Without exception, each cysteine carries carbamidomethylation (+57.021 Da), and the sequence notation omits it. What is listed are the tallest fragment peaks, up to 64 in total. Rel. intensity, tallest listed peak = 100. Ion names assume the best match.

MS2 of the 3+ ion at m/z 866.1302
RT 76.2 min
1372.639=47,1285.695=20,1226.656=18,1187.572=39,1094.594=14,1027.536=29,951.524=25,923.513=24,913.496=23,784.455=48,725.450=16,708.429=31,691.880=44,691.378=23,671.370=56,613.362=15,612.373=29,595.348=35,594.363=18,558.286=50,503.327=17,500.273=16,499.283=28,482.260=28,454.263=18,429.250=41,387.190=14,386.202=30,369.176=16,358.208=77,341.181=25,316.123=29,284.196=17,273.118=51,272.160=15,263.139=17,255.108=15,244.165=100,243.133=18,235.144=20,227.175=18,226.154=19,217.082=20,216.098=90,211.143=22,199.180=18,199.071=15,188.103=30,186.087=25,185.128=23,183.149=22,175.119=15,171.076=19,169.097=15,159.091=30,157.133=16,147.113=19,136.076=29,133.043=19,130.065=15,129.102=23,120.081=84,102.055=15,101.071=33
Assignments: 147.113 y1 +K, 244.165 y2 +P, 358.208 y3 +N, 429.250 y4 +A, 558.286 y5 +E, 671.370 y6 +L, 784.455 y7 +L, 913.496 y8 +E, 1027.536 y9 +N, 1187.572 y10 +C, 1372.639 y12 +GQ, 216.098 b2 +NT, 273.118 b3 +G, 386.202 b4 +L, 499.283 b5 +L, 612.373 b6 +L, 725.450 b7 +L, 129.102 y1-H2O, 226.154 y2-H2O, 341.181 y3-NH3, 199.071 b2-NH3, 255.108 b3-H2O, 369.176 b4-NH3, 482.260 b5-NH3, 594.363 b6-H2O, 595.348 b6-NH3, 708.429 b7-NH3, 923.513 b9-H2O, 1094.594 b11-NH3, 188.103 a2, 157.133 int. AL-CO, 185.128 int. AL, 186.087 int. GQ, 199.180 int. LL-CO, 217.082 int. SE, 227.175 int. LL, 243.133 int. EL, 272.160 int. TGL, 284.196 int. GLL, 101.071 immonium Q, 102.055 immonium E, 133.043 immonium C(cam)
Peptide call: NTGLLLLSEVALGQCNELLEANPK
Conf.: very strong, 99%
Other possibilities: none
Mods: only the fixed ones
Elemental formula: C112H190N30O38S
Calculated mass: 2595.3578 Da
Cleavages seen: 17 of 23
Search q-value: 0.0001
Protein: Poly [ADP-ribose] polymerase 2 (PARP2, Q9UGN5)
Position in protein: 481-504
Protein's organism: Homo sapiens
Neutral mass: 2595.369 Da

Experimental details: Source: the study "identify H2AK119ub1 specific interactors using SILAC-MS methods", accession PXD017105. This one is from Homo sapiens. Recorded for this sample: strain: HEK293T; material: nuclear extract pull-down; extract: mononucleosome pull-down, in-gel digest; bait: H2AK119ub1 mononucleosome and unmodified H2A mononucleosome mixed. Digestion: trypsin. Instrument: Q Exactive; fragmentation: HCD.